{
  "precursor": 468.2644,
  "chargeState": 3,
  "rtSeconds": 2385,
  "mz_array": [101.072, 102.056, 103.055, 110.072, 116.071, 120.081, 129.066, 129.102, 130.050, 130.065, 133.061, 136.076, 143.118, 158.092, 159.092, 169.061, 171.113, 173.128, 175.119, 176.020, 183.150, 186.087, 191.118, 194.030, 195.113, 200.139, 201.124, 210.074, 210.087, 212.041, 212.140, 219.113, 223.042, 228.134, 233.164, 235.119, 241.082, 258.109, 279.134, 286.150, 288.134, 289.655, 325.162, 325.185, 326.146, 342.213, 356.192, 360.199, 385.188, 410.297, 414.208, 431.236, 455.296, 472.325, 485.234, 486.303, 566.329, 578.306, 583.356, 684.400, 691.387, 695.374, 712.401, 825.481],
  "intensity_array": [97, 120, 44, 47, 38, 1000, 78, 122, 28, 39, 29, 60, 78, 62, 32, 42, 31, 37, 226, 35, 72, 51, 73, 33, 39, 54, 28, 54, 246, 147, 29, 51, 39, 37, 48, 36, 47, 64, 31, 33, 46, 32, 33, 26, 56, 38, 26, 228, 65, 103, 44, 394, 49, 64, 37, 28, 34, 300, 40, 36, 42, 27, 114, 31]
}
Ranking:
* KVNLQELFAGQR [0.99]
Matched intensity: 64%; Bonds covered: 8 of 11; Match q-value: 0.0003; Observed mass: 1401.771 Da; Order taken from the database: K1-N3, G10-Q11
Matched peaks:
m/z 120.081: F immonium
m/z 431.236: y4
m/z 578.306: y5
m/z 360.199: y3
m/z 175.119: y1
m/z 102.056: E immonium
m/z 712.401: b6
m/z 101.072: Q immonium
m/z 129.066: internal AG
m/z 191.118: internal FA-CO
m/z 258.109: internal QE
m/z 158.092: y1-NH3
m/z 200.139: internal NL-CO
m/z 219.113: internal FA
m/z 186.087: internal GQ
m/z 455.296: b4
m/z 414.208: y4-NH3
m/z 691.387: y6
m/z 583.356: b5
m/z 342.213: b3
m/z 228.134: internal NL
m/z 485.234: internal NLQE
m/z 684.400: a6
m/z 566.329: b5-NH3
m/z 286.150: y2-NH3
m/z 289.655: y5++
m/z 825.481: b7
m/z 695.374: b6-NH3
m/z 325.185: b3-NH3
m/z 356.192: internal NLQ

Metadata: The material is from Macrostomum lignano. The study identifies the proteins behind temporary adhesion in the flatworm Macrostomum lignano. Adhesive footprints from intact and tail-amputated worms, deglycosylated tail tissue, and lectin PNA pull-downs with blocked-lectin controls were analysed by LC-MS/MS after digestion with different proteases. Conditions of this sample: strain: DV1. The proteins were cleaved with trypsin. These are HCD spectra acquired on Q Exactive.